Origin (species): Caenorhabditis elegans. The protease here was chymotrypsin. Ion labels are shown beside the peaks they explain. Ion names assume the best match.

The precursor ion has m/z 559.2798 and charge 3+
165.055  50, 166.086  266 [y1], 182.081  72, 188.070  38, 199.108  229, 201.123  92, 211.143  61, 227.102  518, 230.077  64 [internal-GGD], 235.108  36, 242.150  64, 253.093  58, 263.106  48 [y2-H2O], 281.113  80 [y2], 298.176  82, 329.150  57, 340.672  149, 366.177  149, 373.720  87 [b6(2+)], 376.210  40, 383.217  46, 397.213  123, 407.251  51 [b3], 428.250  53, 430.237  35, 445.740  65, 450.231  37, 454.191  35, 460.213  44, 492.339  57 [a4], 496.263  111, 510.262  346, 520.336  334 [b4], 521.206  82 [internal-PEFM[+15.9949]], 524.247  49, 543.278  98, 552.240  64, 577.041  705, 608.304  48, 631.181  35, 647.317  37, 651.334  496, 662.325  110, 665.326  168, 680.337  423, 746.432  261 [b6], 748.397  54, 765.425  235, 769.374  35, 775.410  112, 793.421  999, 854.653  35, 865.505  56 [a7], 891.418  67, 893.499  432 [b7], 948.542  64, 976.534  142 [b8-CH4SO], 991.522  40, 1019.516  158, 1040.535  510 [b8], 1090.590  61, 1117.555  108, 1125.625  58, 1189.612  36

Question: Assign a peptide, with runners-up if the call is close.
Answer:
1. HRIIPEFM[+15.9949]IQGGDF: 0.99

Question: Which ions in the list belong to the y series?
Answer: y1 and y2.

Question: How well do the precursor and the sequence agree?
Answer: theoretical_mz=559.2802; error=-0.7 ppm.

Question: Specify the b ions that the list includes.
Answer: b3, b4, b6, b7 and b8.

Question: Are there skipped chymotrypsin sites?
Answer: 1 skipped, after F7.